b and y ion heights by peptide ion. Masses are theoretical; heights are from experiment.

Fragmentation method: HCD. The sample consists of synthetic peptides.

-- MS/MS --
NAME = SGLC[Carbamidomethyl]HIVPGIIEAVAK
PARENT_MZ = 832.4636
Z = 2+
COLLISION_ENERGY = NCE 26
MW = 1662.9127
147.113 : 8 = y1
218.150 : 23 = y2
258.145 : 4 = b3
317.218 : 8 = y3
388.255 : 13 = y4
418.175 : 4 = b4
517.298 : 9 = y5
517.776 : 12 = b10^2
555.234 : 34 = b5
574.318 : 14 = b11^2
623.880 : 24 = y12^2
630.382 : 4 = y6
638.840 : 32 = b12^2
668.318 : 66 = b6
674.358 : 35 = b13^2
703.895 : 20 = y13^2
723.892 : 8 = b14^2
760.437 : 5 = y14^2
767.387 : 100 = b7
897.540 : 97 = y9
921.461 : 4 = b9
996.609 : 67 = y10
1034.545 : 17 = b10
1109.693 : 29 = y11
1147.629 : 6 = b11
1246.752 : 16 = y12
1276.672 : 7 = b12
1347.709 : 10 = b13
1446.777 : 12 = b14
1517.814 : 4 = b15

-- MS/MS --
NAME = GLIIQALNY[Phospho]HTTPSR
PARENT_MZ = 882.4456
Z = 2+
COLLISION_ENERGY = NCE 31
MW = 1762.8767
171.113 : 17 = b2
175.119 : 17 = y1
284.197 : 100 = b3
359.204 : 78 = y3
397.281 : 23 = b4
460.251 : 28 = y4
561.299 : 30 = y5
584.761 : 9 = y9^2
596.377 : 18 = b6
620.280 : 9 = y10^2
698.358 : 25 = y6
740.851 : 55 = y12^2
797.393 : 7 = y13^2
941.388 : 25 = y7
1055.431 : 71 = y8
1168.515 : 70 = y9
1203.592 : 7 = b10
1239.552 : 100 = y10
1367.610 : 7 = y11
1480.694 : 24 = y12

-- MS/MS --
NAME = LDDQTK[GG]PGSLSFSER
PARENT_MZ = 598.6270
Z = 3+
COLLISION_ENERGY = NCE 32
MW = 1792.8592
175.119 : 13 = y1
229.118 : 16 = b2
304.162 : 1 = y2
344.145 : 7 = b3
391.194 : 15 = y3
472.204 : 4 = b4
490.246 : 17 = y9^2
538.262 : 26 = y4
573.251 : 6 = b5
585.293 : 13 = b10^2
611.315 : 12 = y10^2
625.294 : 67 = y5
738.378 : 17 = y6
783.381 : 2 = y13^2
815.389 : 6 = b6
825.410 : 16 = y7
882.432 : 25 = y8
979.484 : 100 = y9
1056.496 : 2 = b9
1169.580 : 8 = b10
1221.622 : 3 = y10

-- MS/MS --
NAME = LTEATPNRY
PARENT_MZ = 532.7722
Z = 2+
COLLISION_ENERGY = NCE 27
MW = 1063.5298
182.081 : 1 = y1
215.139 : 44 = b2
275.143 : 10 = y4^2
325.666 : 4 = y5^2
338.182 : 2 = y2
344.182 : 9 = b3
415.219 : 9 = b4
425.706 : 2 = y7^2
442.235 : 1 = b8^2
452.225 : 3 = y3
476.230 : 8 = y8^2
516.266 : 6 = b5
549.278 : 100 = y4
650.326 : 48 = y5
721.363 : 59 = y6
850.405 : 80 = y7
951.453 : 21 = y8

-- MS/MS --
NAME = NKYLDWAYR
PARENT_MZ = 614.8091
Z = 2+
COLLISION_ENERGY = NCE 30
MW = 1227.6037
175.119 : 21 = y1
338.182 : 10 = y2
406.208 : 11 = b3
409.219 : 14 = y3
519.293 : 15 = b4
557.788 : 22 = y8^2
595.299 : 44 = y4
634.320 : 6 = b5
710.326 : 48 = y5
823.410 : 100 = y6
986.473 : 48 = y7

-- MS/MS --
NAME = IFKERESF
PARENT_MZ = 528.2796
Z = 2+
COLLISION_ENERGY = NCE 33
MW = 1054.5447
166.086 : 62 = y1
253.118 : 36 = y2
261.160 : 7 = b2
398.203 : 28 = y6^2
471.738 : 52 = y7^2
538.262 : 9 = y4
667.305 : 38 = y5
795.400 : 100 = y6
942.468 : 52 = y7

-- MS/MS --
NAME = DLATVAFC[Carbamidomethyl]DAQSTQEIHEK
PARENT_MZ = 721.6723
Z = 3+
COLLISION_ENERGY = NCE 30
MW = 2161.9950
147.113 : 13 = y1
229.118 : 100 = b2
276.155 : 13 = y2
300.155 : 37 = b3
401.203 : 20 = b4
413.214 : 47 = y3
526.298 : 17 = y4
643.305 : 5 = y11^2
655.341 : 13 = y5
723.320 : 26 = y12^2
783.400 : 13 = y6
796.854 : 42 = y13^2
832.373 : 72 = y14^2
881.907 : 28 = y15^2
884.447 : 25 = y7
932.431 : 24 = y16^2
967.949 : 21 = y17^2
971.479 : 58 = y8
1099.538 : 24 = y9
1170.575 : 22 = y10
1285.602 : 18 = y11
1445.633 : 14 = y12

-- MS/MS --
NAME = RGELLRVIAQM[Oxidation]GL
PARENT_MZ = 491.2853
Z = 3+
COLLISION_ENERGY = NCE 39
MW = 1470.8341
132.102 : 25 = y1
189.123 : 20 = y2
285.174 : 1 = b5^2
336.159 : 4 = y3
343.172 : 7 = b3
363.224 : 23 = b6^2
412.759 : 16 = b7^2
456.257 : 7 = b4
469.301 : 37 = b8^2
504.819 : 81 = b9^2
568.849 : 100 = b10^2
569.341 : 54 = b5
642.366 : 4 = b11^2
670.877 : 2 = b12^2
1008.631 : 1 = b9

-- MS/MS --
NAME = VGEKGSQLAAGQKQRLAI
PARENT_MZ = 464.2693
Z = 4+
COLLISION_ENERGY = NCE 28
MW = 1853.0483
132.102 : 3 = y1
157.097 : 3 = b2
343.677 : 3 = b7^2
364.742 : 1 = y6^2
457.283 : 7 = y8^2
472.324 : 2 = y4
492.801 : 18 = y9^2
523.646 : 15 = y15^3
528.320 : 32 = y10^2
558.288 : 1 = b6
566.660 : 4 = y16^3
584.862 : 15 = y11^2
585.667 : 100 = y17^3
600.383 : 7 = y5
648.891 : 2 = y12^2
686.347 : 11 = b7
692.407 : 2 = y13^2
720.918 : 16 = y14^2
728.478 : 3 = y6
784.965 : 3 = y15^2
799.431 : 1 = b8
913.558 : 2 = y8
984.595 : 1 = y9

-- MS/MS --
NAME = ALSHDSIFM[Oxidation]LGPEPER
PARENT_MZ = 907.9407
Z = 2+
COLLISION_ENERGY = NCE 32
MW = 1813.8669
175.119 : 31 = y1
185.128 : 18 = b2
272.160 : 4 = b3
304.162 : 3 = y2
401.214 : 83 = y3
409.219 : 24 = b4
524.246 : 55 = b5
530.257 : 3 = y4
611.278 : 45 = b6
627.310 : 42 = y5
684.331 : 100 = y6
724.362 : 25 = b7
772.364 : 40 = y13^2
797.415 : 51 = y7
815.880 : 28 = y14^2
871.431 : 18 = b8
872.422 : 11 = y15^2
944.451 : 20 = y8
1018.466 : 13 = b9
1091.519 : 49 = y9
1131.550 : 9 = b10
1188.572 : 7 = b11
1204.603 : 15 = y10
1291.635 : 37 = y11
1406.662 : 43 = y12
1414.667 : 6 = b13
1543.721 : 4 = y13
1630.753 : 3 = y14

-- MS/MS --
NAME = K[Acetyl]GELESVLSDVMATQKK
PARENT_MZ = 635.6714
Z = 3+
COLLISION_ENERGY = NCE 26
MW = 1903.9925
147.113 : 13 = y1
228.134 : 22 = b2
353.699 : 4 = y6^2
357.177 : 28 = b3
403.234 : 7 = y7^2
449.748 : 18 = b8^2
470.261 : 14 = b4
504.263 : 19 = y9^2
560.805 : 17 = y10^2
575.351 : 27 = y5
599.304 : 15 = b5
600.311 : 5 = b11^2
610.339 : 5 = y11^2
653.855 : 20 = y12^2
686.336 : 17 = b6
706.392 : 46 = y6
718.377 : 46 = y13^2
774.919 : 52 = y14^2
785.404 : 36 = b7
805.460 : 20 = y7
839.440 : 49 = y15^2
867.951 : 100 = y16^2
898.488 : 5 = b8
920.487 : 28 = y8
1007.519 : 59 = y9
1100.547 : 23 = b10
1120.603 : 23 = y10

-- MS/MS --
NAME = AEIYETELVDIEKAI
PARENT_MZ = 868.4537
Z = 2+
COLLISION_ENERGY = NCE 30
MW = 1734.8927
132.102 : 4 = y1
201.087 : 100 = b2
203.139 : 11 = y2
314.171 : 66 = b3
331.234 : 33 = y3
460.277 : 23 = y4
477.234 : 14 = b4
573.361 : 11 = y5
606.277 : 7 = b5
688.388 : 24 = y6
707.325 : 6 = b6
787.456 : 19 = y7
836.367 : 10 = b7
900.540 : 17 = y8
949.451 : 9 = b8
1029.583 : 14 = y9
1048.520 : 6 = b9
1130.630 : 33 = y10
1259.673 : 25 = y11
1422.736 : 24 = y12

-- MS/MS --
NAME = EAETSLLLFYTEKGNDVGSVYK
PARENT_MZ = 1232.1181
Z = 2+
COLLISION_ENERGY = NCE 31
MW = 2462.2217
147.113 : 9 = y1
201.087 : 9 = b2
310.176 : 64 = y2
330.130 : 18 = b3
409.245 : 18 = y3
496.277 : 18 = y4
518.209 : 18 = b5
553.298 : 55 = y5
631.293 : 45 = b6
652.366 : 64 = y6
744.377 : 55 = b7
767.393 : 27 = y7
857.461 : 27 = b8
860.433 : 9 = y15^2
881.436 : 9 = y8
916.975 : 27 = y16^2
938.458 : 73 = y9
1004.530 : 18 = b9
1017.033 : 18 = y18^2
1066.553 : 45 = y10
1067.557 : 27 = y19^2
1167.593 : 18 = b10
1195.595 : 27 = y11
1296.643 : 64 = y12
1459.706 : 91 = y13
1606.775 : 100 = y14
1719.859 : 64 = y15
1811.870 : 18 = b16
1832.943 : 27 = y16

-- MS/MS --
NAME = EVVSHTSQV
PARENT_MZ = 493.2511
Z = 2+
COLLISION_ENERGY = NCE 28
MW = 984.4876
118.086 : 35 = y1
229.118 : 66 = b2
246.145 : 11 = y2
370.682 : 29 = b7^2
571.283 : 14 = y5
658.315 : 34 = y6
740.357 : 40 = b7
757.384 : 100 = y7
868.416 : 19 = b8